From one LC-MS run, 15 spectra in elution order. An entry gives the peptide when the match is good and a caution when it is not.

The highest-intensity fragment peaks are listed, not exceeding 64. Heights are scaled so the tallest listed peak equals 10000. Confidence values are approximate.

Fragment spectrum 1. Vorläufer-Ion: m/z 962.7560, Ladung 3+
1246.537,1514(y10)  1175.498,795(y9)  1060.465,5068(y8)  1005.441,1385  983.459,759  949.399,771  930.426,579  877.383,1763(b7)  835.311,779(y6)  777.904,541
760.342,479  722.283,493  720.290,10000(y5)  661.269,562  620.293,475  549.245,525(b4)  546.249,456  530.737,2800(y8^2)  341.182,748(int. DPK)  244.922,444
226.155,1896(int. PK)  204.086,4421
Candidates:
1. C[+57.0215]PKYDNVPATC[+57.0215]SFVADPKDPQC[+57.0215]C[+57.0215]R via the M+1 peak (prob. 90%)

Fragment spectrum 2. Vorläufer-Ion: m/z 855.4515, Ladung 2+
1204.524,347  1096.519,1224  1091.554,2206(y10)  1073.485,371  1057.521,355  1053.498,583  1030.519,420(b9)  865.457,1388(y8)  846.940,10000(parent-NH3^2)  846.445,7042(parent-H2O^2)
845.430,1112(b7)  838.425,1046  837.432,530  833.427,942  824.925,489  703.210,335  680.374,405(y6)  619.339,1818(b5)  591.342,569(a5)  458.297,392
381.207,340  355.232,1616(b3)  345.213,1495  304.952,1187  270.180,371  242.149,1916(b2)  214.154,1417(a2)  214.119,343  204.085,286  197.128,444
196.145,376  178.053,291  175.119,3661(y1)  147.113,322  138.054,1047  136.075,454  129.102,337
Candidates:
1. QLLIEPEGQPHVATR with a sodium ion in place of a proton (+21.982 Da); the site is not settled (prob. 40%)

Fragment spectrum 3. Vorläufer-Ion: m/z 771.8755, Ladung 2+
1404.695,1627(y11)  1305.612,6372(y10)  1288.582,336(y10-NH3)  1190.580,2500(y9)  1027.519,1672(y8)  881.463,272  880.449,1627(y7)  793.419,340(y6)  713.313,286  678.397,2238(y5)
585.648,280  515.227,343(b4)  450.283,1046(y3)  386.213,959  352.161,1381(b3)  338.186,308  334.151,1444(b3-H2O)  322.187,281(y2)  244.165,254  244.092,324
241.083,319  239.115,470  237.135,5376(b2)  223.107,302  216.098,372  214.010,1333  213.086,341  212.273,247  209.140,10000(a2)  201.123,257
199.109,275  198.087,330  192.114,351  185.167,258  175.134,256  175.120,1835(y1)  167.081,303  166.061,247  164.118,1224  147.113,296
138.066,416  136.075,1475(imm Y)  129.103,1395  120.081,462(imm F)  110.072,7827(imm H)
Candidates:
1. HVDYFSDVEKFR via the M+1 peak (prob. 99%)

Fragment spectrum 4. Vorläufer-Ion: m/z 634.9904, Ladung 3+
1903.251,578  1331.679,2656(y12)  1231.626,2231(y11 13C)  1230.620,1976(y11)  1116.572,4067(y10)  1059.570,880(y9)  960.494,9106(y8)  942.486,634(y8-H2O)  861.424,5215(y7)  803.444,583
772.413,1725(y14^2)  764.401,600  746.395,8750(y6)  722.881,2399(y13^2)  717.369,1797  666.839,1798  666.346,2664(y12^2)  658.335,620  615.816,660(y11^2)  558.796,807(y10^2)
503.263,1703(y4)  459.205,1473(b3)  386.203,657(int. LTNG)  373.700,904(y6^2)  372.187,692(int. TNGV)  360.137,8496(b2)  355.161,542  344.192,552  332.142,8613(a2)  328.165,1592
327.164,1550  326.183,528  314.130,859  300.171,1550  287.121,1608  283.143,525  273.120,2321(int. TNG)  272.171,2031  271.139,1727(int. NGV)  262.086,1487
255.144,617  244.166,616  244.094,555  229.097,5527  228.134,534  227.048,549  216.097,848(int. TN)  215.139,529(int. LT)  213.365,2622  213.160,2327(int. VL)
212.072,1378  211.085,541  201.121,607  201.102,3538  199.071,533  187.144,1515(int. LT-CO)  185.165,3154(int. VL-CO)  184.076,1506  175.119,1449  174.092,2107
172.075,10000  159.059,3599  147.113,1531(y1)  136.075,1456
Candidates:
1. [+26.0157]-M[+15.9949]WVLTNGVVDSRPC[+57.0215]VK (prob. 60%)
2. [+26.0157]-MW[+15.9949]VLTNGVVDSRPC[+57.0215]VK (prob. 15%)
Too few site-determining ions to place the modification firmly.

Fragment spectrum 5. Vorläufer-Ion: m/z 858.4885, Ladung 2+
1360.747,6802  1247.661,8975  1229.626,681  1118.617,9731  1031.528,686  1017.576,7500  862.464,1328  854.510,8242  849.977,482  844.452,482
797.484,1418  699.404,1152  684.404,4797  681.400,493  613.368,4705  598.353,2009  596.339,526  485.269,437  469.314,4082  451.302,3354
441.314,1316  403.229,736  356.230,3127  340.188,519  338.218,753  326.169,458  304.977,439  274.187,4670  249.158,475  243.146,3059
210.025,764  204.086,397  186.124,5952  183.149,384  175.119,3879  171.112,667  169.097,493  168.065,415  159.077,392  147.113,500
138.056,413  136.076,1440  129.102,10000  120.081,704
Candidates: no confident match

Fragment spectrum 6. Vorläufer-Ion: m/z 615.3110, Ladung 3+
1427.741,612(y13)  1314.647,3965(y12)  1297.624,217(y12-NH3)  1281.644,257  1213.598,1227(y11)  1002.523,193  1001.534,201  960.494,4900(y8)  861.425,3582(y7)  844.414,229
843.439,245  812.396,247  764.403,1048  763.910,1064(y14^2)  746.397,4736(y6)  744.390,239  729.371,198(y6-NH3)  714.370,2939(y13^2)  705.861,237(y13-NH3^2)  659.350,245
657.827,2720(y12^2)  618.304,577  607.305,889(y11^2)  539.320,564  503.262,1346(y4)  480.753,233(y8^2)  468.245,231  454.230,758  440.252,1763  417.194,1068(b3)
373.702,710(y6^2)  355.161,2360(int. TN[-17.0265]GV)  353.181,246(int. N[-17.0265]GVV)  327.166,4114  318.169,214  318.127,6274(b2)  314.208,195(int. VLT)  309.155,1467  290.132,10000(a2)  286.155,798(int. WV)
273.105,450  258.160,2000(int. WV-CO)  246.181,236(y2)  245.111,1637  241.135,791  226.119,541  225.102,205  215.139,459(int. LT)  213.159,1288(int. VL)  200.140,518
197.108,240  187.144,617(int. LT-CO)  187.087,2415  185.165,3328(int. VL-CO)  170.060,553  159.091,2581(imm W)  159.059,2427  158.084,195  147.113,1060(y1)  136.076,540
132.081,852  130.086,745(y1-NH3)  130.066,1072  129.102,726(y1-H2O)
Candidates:
1. MWVLTN[-17.0265]GVVDSRPC[+57.0215]VK (prob. 70%)

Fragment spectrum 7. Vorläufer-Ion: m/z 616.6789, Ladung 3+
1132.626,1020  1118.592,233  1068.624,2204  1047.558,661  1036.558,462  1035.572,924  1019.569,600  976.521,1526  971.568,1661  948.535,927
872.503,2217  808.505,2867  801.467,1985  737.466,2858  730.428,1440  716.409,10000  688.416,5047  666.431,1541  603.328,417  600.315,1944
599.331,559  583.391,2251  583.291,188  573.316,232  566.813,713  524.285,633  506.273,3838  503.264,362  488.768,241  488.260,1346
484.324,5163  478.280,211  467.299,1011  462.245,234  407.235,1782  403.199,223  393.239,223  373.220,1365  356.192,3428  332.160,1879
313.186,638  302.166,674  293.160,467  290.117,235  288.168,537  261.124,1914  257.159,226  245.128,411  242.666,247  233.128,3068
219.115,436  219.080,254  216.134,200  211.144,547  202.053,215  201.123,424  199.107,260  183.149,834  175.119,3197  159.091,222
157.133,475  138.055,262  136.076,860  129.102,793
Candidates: unknown

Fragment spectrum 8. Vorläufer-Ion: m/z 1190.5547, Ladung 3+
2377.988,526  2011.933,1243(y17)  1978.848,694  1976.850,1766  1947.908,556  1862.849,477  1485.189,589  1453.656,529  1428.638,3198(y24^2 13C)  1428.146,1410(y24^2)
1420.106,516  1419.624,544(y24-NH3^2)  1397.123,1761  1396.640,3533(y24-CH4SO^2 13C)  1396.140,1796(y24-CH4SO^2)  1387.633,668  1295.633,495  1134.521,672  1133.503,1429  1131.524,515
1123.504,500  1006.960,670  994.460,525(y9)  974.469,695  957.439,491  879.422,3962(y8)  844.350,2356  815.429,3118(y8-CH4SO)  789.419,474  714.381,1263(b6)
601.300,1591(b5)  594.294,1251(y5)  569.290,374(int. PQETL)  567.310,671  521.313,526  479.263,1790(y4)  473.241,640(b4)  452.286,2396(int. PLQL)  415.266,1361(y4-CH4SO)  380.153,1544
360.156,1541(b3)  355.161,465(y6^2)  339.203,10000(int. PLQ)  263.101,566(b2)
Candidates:
1. DFPLQLPQETLC[+57.0215]DPTC[+57.0215]REVFQN[+0.9840]GLDDGM[+15.9949]KK via the M+1 peak (prob. 90%)

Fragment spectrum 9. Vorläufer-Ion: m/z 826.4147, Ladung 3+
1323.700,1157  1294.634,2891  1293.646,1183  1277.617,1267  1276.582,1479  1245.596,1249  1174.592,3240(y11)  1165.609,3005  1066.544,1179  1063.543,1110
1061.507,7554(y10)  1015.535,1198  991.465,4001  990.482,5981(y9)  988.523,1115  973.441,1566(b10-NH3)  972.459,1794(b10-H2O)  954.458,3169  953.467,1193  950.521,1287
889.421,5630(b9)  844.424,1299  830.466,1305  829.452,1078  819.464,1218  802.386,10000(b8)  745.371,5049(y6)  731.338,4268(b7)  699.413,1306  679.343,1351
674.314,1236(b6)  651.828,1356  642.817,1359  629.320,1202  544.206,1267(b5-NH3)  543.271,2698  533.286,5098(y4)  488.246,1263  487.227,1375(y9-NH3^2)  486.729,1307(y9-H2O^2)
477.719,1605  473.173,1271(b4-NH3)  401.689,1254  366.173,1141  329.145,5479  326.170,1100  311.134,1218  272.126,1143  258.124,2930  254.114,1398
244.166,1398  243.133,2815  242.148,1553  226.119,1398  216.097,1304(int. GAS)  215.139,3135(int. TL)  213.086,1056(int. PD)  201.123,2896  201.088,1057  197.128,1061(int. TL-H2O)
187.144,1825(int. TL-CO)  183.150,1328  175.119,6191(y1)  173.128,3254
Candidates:
1. QM[+15.9949]VDAIGASTLQAIATSGPDMQVR via the M+1 peak (prob. 90%)

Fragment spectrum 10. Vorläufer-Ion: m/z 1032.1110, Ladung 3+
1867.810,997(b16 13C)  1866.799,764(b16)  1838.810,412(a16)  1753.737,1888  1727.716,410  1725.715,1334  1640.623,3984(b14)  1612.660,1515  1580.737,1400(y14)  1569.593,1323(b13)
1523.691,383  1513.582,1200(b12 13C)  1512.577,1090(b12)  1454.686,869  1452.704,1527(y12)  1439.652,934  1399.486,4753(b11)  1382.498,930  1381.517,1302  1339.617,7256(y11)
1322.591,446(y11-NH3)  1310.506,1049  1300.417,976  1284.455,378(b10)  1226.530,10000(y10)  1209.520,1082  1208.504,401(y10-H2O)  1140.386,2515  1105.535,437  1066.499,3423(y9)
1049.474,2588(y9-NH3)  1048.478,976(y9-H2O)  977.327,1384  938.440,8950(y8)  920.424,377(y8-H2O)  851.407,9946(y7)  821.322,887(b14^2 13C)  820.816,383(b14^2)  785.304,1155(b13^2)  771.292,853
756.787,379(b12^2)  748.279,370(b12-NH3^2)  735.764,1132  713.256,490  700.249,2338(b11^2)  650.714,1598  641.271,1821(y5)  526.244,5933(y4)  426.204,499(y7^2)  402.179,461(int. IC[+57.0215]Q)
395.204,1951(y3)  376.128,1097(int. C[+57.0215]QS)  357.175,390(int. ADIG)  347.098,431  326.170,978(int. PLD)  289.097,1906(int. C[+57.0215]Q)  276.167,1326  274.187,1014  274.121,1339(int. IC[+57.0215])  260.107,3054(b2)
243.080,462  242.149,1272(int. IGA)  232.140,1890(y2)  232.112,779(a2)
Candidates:
1. VC[+57.0215]YDDDREC[+57.0215]ADIGAIIC[+57.0215]QSPLDMYGR via the M+2 peak (prob. 99%)

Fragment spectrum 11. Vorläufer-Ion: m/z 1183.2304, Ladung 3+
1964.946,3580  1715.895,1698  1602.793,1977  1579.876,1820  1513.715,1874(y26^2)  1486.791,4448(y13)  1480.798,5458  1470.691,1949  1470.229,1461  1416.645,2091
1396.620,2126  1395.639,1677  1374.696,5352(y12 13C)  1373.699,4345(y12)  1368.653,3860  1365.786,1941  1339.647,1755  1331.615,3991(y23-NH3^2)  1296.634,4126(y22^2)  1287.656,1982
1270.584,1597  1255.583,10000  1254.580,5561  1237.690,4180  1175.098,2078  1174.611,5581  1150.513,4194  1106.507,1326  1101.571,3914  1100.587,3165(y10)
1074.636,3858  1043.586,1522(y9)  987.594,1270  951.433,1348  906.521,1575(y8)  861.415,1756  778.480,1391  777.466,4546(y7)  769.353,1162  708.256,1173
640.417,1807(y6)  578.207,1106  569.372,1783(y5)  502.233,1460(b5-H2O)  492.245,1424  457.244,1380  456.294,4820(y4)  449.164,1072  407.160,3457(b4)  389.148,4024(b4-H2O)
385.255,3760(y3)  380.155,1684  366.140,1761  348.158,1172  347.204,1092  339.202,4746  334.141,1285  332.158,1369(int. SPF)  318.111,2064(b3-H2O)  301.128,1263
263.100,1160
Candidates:
1. M[+15.9949]STALSMESPFEQFNN[+0.9840]LDISWGHEHAIAPLR via the M+2 peak (prob. 30%)
2. M[+15.9949]STALSMESPFEQFN[+0.9840]NLDISWGHEHAIAPLR via the M+2 peak (prob. 30%)
3. M[+15.9949]STALSMESPFEQFNNLDISWGHEHAIAPLR via the M+3 peak (prob. 25%)
4. M[+15.9949]STALSMESPFEQ[+0.9840]FNNLDISWGHEHAIAPLR via the M+2 peak (prob. 5%)
The extra dalton could be deamidation or an isotope peak.

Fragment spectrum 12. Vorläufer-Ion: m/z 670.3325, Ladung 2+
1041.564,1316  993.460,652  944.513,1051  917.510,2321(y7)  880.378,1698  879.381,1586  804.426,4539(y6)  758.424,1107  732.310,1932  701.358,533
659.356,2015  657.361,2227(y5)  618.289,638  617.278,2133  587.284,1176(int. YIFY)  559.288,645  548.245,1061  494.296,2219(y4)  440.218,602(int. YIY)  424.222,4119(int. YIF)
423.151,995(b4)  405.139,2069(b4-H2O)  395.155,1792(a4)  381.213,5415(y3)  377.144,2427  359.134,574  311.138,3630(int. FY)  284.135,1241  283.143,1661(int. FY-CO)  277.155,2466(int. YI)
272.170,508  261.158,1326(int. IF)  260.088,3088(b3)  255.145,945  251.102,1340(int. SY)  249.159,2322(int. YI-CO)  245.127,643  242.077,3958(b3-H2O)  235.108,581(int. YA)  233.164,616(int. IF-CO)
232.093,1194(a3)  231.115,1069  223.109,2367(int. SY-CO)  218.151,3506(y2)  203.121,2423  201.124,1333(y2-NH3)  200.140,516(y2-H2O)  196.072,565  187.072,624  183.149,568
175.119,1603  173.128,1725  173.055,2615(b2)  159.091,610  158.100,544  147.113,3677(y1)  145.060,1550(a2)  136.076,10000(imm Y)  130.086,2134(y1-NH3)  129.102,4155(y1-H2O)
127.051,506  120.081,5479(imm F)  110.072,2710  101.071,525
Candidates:
1. N[+0.9840]GSYIFYIYAK (prob. 99%)

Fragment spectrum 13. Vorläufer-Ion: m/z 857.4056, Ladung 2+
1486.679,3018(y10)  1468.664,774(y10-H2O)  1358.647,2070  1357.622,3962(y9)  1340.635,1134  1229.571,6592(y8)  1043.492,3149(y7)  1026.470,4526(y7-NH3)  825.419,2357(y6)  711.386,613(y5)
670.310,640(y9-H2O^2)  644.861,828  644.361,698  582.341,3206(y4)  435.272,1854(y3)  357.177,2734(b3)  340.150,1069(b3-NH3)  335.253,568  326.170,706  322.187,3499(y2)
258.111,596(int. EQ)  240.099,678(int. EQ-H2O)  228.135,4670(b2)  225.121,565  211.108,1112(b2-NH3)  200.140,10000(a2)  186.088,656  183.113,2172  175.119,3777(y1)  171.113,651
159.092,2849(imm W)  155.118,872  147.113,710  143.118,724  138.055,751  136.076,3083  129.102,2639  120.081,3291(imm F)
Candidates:
1. NLEQWW[+31.9898]NEFIFR (prob. 90%)

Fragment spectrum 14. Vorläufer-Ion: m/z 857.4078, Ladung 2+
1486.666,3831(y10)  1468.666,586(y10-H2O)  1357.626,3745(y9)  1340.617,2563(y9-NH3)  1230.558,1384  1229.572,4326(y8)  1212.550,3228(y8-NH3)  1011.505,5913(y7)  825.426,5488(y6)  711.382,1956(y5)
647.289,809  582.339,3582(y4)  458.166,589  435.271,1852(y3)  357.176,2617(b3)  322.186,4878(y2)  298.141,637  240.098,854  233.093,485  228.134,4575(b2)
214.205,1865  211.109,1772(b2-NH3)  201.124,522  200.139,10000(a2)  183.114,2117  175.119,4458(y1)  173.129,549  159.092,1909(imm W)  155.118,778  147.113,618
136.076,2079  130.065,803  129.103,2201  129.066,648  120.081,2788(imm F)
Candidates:
1. NLEQW[+31.9898]WNEFIFR (prob. 90%)

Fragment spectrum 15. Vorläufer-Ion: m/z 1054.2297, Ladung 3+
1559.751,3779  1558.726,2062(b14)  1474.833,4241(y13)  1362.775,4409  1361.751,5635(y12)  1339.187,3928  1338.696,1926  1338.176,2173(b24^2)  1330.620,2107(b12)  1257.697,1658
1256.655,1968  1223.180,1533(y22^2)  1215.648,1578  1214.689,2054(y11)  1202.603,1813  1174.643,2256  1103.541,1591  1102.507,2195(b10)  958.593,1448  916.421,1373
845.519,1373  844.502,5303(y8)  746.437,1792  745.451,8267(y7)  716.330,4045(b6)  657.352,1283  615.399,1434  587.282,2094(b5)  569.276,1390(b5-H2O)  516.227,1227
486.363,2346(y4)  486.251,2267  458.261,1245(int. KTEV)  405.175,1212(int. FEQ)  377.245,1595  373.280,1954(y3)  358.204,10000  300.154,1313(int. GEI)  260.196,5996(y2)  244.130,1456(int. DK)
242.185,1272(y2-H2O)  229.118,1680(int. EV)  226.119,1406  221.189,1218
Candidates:
1. C[+39.9949]TLKTEVTGEIDLDKLFEQLVGSDLILK (prob. 35%)

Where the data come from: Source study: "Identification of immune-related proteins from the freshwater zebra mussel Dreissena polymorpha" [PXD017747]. Sample: Dreissena polymorpha. The protease used was trypsin. Data acquired on Q Exactive HF.